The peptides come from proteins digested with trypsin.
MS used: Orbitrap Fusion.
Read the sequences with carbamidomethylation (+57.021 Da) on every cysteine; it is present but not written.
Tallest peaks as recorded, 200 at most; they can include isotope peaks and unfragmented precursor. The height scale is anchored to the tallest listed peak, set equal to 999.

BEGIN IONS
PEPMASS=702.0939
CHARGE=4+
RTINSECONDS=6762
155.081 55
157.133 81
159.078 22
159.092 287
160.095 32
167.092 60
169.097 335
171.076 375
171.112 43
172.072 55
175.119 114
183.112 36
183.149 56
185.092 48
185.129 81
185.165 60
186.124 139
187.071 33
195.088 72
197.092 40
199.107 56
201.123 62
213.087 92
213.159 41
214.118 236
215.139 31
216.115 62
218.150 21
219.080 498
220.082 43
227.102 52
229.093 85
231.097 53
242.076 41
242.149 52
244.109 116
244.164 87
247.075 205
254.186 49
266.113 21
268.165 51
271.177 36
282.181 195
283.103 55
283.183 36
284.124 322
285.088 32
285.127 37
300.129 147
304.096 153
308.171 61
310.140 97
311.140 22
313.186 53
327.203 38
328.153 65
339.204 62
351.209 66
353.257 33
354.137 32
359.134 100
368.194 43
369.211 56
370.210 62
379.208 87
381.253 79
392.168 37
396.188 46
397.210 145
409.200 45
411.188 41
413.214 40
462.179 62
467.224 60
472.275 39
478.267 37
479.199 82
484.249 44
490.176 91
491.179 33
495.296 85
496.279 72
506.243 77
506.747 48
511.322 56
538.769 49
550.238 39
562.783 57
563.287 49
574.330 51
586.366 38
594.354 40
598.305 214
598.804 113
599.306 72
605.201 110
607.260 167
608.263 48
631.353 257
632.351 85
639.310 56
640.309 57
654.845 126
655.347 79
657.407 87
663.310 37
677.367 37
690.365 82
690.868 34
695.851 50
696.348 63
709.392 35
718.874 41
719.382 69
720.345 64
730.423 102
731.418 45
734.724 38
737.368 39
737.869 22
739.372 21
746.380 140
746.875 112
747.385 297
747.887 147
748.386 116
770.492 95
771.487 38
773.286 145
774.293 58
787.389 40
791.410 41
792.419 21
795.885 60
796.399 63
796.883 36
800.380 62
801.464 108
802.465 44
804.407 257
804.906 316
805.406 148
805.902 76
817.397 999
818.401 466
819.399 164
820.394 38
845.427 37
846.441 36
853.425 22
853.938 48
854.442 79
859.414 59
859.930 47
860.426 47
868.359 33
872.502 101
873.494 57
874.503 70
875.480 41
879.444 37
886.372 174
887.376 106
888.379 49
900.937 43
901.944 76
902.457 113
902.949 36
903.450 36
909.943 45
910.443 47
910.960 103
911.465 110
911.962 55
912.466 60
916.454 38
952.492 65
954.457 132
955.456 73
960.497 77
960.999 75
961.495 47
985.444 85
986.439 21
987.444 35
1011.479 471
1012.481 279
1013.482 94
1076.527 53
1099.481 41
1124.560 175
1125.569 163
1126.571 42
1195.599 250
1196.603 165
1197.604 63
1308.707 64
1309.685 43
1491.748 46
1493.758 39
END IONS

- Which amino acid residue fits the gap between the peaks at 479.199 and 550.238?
  Observed difference: 71.039. Matching residue: alanine (A). Residue mass: 71.037.

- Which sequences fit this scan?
  - DMGWDPAIVNVNGGAIAIGHPIGASGCR | 99%

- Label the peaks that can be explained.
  [(817.40, "y8"), (219.08, "a2"), (1011.48, "y10"), (818.40, "y8 M+1"), (169.10, "internal-PA"), (284.12, "internal-DPA"), (804.91, "y17^2+ M+1"), (747.39, "y16^2+"), (159.09, "imm. W"), (1012.48, "y10 M+1"), (804.41, "y17^2+"), (1195.60, "y12"), (214.12, "internal-VN"), (598.31, "y12^2+"), (247.08, "b2"), (282.18, "internal-PAI"), (1124.56, "y11"), (886.37, "b8"), (607.26, "y6"), (1196.60, "y12 M+1"), (819.40, "y8 M+2"), (1125.57, "y11 M+1"), (304.10, "b3"), (805.41, "y17^2+ M+2"), (300.13, "internal-NGGA"), (747.89, "y16^2+ M+1"), (397.21, "internal-DPAI"), (773.29, "b7"), (186.12, "internal-VN-CO"), (954.46, "y9"), (654.85, "y13^2+"), (244.11, "internal-GW"), (748.39, "y16^2+ M+2"), (175.12, "y1"), (598.80, "y12^2+ M+1"), (902.46, "y19-NH3^2+"), (605.20, "b5"), (911.47, "y19^2+ M+1"), (887.38, "b8 M+1"), (910.96, "y19^2+"), (359.13, "internal-GWD"), (1013.48, "y10 M+2"), (213.09, "internal-DP"), (490.18, "b4"), (379.21, "internal-AIGH"), (985.44, "b9"), (495.30, "internal-PAIVN"), (229.09, "internal-NGG"), (479.20, "y4"), (690.37, "y14^2+"), (157.13, "internal-AI-CO"), (185.13, "internal-AI"), (655.35, "y13^2+ M+1"), (854.44, "y18^2+ M+1"), (960.50, "y20^2+"), (506.24, "y10^2+"), (805.90, "y17^2+ M+3"), (961.00, "y20^2+ M+1"), (955.46, "y9 M+1"), (599.31, "y12^2+ M+2"), (195.09, "internal-GH"), (719.38, "y15^2+ M+1"), (720.35, "y7"), (1197.60, "y12 M+2"), (216.12, "internal-GW-CO"), (339.20, "internal-PIGA"), (462.18, "y4-NH3"), (308.17, "internal-IGH"), (185.17, "internal-IV-CO"), (912.47, "y19^2+ M+3"), (795.89, "y17-NH3^2+"), (167.09, "internal-GH-CO"), (774.29, "b7 M+1"), (562.78, "y11^2+"), (911.96, "y19^2+ M+2"), (172.07, "internal-NG"), (313.19, "internal-VNV"), (231.10, "y4-H2O^2+"), (242.15, "internal-GAI"), (268.17, "internal-PIG"), (563.29, "y11^2+ M+1"), (888.38, "b8 M+2"), (853.94, "y18^2+"), (506.75, "y10^2+ M+1"), (608.26, "y6 M+1"), (185.09, "internal-DP-CO"), (961.50, "y20^2+ M+2"), (409.20, "y8^2+"), (171.11, "internal-IG"), (220.08, "a2 M+1"), (1126.57, "y11 M+2"), (718.87, "y15^2+"), (1099.48, "b10"), (213.16, "internal-IV"), (550.24, "y5"), (1493.76, "y16"), (327.20, "internal-IVN"), (845.43, "y18-NH3^2+"), (285.13, "internal-DPA M+1"), (392.17, "y3"), (283.18, "internal-PAI M+1"), (690.87, "y14^2+ M+1"), (868.36, "b8-H2O"), (491.18, "b4 M+1"), (160.10, "imm. W M+1"), (159.08, "internal-AS"), (986.44, "b9 M+1")]
Probably co-isolated: NKEEYVRGETAITPETLAAVGNALTR/4 at m/z 701.62, with y5 574.33, y6 631.35, y7 730.42, b13 1491.75